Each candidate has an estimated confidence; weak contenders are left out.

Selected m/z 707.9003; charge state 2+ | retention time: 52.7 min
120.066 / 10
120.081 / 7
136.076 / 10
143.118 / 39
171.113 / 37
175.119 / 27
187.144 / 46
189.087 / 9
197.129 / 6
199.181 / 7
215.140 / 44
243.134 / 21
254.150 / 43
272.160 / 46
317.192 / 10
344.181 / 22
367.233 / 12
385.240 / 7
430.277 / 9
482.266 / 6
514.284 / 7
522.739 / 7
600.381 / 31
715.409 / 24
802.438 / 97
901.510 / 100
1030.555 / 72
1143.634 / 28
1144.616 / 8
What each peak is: 175.12 is y1 +R, 317.19 is y3 +AA, 430.28 is y4 +L, 600.38 is y6 +AV, 715.41 is y7 +D, 802.44 is y8 +S, 901.51 is y9 +V, 1030.56 is y10 +E, 1143.63 is y11 +L, 171.11 is b2 +GI, 272.16 is b3 +T, 385.24 is b4 +L, 514.28 is b5 +E, 254.15 is b3-H2O, 367.23 is b4-H2O, 143.12 is a2, 187.14 is int. IT-CO, 197.13 is int. IT-H2O, 215.14 is int. IT, 243.13 is int. LE, 344.18 is int. TLE
Candidates: {"GITLEVSDAVLAAR": "99%"}
Molecular formula: C61H107N17O21
Calculated monoisotopic mass: 1413.7827 Da
Precursor mass error: +2.3 ppm
Explained intensity: 92%
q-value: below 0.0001
From protein: Dihydroxy-acid dehydratase (ilvD, B8H367)
Location: 555-568
Organism: Caulobacter vibrioides
Measured neutral mass: 1413.786 Da
Residues the ladder does not order: G1-I2, A9-V10

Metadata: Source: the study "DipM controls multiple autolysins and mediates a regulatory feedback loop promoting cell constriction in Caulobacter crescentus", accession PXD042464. The sample under study is from Caulobacter vibrioides. Conditions of this sample: strain: NA1000 derivative; material: cells; extract: anti-FLAG co-immunoprecipitation after formaldehyde crosslinking. Proteolysis: trypsin. Note that the data were acquired on Q Exactive Plus with HCD fragmentation.